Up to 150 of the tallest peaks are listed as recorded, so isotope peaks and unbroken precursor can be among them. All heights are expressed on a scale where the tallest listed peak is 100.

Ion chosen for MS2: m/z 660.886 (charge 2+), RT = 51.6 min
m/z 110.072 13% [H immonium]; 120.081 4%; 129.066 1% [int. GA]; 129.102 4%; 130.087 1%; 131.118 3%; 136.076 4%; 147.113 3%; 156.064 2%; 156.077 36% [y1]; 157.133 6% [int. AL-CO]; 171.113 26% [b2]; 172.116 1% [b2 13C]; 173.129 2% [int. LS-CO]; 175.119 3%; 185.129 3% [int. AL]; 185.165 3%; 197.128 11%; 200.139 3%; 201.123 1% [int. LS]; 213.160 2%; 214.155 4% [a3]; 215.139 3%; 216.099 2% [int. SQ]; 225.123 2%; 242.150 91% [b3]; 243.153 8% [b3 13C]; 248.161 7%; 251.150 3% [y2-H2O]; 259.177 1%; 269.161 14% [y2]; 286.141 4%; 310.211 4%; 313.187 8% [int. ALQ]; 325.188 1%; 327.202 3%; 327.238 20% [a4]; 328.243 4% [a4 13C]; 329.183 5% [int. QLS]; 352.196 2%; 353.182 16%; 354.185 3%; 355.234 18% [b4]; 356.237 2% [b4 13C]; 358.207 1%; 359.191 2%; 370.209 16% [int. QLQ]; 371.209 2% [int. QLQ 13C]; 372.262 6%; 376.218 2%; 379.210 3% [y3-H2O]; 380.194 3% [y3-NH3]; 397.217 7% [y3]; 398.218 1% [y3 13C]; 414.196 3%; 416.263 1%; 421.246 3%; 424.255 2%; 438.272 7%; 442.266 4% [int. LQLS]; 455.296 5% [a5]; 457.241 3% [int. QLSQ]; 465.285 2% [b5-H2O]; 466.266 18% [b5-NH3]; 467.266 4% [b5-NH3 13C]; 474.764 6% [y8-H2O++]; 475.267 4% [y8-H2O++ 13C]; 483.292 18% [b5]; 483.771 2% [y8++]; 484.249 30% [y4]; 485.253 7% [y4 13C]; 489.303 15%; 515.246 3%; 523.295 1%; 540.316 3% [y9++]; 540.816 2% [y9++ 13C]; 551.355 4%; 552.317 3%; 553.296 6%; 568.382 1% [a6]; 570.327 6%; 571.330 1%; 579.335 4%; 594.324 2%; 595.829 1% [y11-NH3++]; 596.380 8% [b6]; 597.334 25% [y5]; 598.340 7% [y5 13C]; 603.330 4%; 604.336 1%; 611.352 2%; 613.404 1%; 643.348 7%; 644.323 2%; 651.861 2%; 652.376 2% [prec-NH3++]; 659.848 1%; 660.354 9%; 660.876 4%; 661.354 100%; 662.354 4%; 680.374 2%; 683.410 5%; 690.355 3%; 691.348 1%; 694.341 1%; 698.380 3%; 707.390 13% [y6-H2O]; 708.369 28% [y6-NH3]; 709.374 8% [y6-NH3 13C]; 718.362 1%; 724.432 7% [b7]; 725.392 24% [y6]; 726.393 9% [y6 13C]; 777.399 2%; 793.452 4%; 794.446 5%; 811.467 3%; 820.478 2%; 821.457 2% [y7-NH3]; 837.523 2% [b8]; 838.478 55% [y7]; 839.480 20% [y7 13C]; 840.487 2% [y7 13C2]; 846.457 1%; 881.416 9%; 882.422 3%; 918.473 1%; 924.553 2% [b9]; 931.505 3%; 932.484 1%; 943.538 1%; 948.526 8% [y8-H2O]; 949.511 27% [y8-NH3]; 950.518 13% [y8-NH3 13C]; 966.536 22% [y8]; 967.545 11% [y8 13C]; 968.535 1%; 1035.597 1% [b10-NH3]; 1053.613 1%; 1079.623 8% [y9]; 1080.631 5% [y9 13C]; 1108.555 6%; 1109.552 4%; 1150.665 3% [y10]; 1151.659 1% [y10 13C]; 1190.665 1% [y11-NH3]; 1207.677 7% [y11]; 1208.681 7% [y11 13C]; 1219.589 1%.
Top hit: IGALQLQLSQLH [0.99]
Modified residues: none
Molecular formula: C59H101N17O17
Calculated mass: 1319.7561 Da
Protein: RUN and FYVE domain-containing protein 1 (RUFY1, Q96T51)
Protein positions: 530-541

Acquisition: The sample analysed here came from Homo sapiens. Ions fragmented via HCD.